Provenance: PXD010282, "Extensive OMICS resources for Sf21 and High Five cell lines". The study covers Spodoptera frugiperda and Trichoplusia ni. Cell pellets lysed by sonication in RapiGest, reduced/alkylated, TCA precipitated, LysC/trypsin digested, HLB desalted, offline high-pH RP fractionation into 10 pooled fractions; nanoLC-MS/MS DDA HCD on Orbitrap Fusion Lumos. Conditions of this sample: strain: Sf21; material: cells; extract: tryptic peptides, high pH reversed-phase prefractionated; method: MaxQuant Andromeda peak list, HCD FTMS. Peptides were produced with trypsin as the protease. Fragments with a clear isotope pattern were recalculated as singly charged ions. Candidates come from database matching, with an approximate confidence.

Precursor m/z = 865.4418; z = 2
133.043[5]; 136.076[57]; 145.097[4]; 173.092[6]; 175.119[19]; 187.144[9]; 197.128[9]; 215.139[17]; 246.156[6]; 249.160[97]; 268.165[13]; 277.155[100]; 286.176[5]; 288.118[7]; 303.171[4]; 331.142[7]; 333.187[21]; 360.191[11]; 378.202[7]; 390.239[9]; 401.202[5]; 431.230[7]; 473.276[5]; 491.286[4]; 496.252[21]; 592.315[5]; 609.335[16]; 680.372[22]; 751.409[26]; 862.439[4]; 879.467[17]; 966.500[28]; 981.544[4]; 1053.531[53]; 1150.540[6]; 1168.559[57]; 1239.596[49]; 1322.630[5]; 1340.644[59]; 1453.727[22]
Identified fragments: 175.119: y1 +R | 246.156: y2 +A | 333.187: y3 +S | 496.252: y4 +Y | 609.335: y5 +L | 680.372: y6 +A | 751.409: y7 +A | 879.467: y8 +Q | 966.500: y9 +S | 1053.531: y10 +S | 1168.559: y11 +D | 1239.596: y12 +A | 1340.644: y13 +T | 1453.727: y14 +L | 277.155: b2 +LY | 390.239: b3 +L | 491.286: b4 +T | 592.315: y5-17 | 862.439: y8-17 | 431.230: y8-18^2 | 1150.540: y11-18 | 1322.630: y13-18 | 473.276: b4-18 | 249.160: a2 | 145.097: int. TA-28 | 173.092: int. TA | 187.144: int. LT-28 | 197.128: int. LT-18 | 215.139: int. LT | 268.165: int. LTA-18 | 286.176: int. LTA | 288.118: int. TAD | 360.191: int. YLT-18 | 378.202: int. YLT | 401.202: int. LTAD | 136.076: imm Y
Match: LYLTADSSQAALYSAR
Match probability: 99%
Mods: none
Explained intensity: 98%
Order not fixed by the main ion series: L1-Y2